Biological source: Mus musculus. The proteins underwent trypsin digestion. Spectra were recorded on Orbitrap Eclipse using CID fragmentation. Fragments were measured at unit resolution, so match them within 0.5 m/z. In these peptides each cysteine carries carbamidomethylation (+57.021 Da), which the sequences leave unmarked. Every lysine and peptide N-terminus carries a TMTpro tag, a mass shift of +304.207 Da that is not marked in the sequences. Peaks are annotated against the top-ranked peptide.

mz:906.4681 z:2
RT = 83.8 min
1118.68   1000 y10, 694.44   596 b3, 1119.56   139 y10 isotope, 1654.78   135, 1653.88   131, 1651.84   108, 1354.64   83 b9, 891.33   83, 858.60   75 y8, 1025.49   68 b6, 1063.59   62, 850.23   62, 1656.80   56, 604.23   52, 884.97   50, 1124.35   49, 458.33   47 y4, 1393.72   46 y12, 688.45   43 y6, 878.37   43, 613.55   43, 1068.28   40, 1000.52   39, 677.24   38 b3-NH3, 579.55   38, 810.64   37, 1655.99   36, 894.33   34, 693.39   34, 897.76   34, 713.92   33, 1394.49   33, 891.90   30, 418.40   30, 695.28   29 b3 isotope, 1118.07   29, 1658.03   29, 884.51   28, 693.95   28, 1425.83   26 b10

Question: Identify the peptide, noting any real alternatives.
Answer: NCDPYAVTEAIVR
Confidence: 99%